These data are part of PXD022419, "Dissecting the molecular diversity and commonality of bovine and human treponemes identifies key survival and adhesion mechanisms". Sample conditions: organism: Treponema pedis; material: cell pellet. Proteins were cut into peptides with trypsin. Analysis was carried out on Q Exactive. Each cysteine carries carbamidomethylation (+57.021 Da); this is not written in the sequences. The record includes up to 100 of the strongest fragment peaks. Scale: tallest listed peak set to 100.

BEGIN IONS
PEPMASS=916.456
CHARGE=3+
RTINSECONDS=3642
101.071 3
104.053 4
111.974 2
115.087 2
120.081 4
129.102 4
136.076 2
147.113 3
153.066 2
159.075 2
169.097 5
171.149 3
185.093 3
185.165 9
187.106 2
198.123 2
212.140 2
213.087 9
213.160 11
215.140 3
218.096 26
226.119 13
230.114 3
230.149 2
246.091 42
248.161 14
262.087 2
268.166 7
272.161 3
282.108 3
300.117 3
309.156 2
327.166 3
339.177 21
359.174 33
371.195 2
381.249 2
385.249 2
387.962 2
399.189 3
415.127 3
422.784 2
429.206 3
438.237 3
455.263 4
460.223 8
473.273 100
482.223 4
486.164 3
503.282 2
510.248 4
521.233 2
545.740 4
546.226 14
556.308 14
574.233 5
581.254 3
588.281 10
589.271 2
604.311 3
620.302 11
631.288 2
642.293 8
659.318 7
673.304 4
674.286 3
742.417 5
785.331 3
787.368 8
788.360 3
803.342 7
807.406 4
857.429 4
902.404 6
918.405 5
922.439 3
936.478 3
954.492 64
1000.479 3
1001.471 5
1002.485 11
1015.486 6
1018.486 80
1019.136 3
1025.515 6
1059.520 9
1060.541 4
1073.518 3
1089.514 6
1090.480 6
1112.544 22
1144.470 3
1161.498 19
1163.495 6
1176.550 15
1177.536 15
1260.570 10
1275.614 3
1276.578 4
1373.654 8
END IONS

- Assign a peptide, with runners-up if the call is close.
  NMITGAAQMDGAVLVVSAPDSVM[Oxidation]PQTK - 99%

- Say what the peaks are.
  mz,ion
473.273,y4
1018.486,y9
954.492,y9-CH4SO
246.091,b2
359.174,b3
218.096,a2
1161.498,b12
1176.550,y11
556.308,y5-CH4SO
248.161,y2
546.226,PDSVM[Oxidation] internal
226.119,PQ internal
620.302,y5
213.160,VL internal
1260.570,b13
588.281,b6
213.087,PD internal
185.165,VL-CO internal
460.223,b4
1373.654,b14
787.368,b8
642.293,b7-NH3
659.318,b7
1089.514,y10
1090.480,b11
169.097,AP internal
1001.471,y9-NH3
918.405,b9
129.102,y1-H2O
455.263,y4-H2O
104.053,Imm-M
1144.470,b12-NH3
1275.614,y12
300.117,PDS internal
272.161,ITG internal
230.114,QT internal
215.140,IT internal
327.166,PQT internal
185.093,PD-CO internal
282.108,PDS-H2O internal
1000.479,y9-H2O
101.071,Imm-Q
147.113,y1
399.189,PDSV internal
187.106,VS internal
309.156,PQT-H2O internal
159.075,TG internal
198.123,PQ-CO internal
230.149,y2-H2O

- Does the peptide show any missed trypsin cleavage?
  It has none.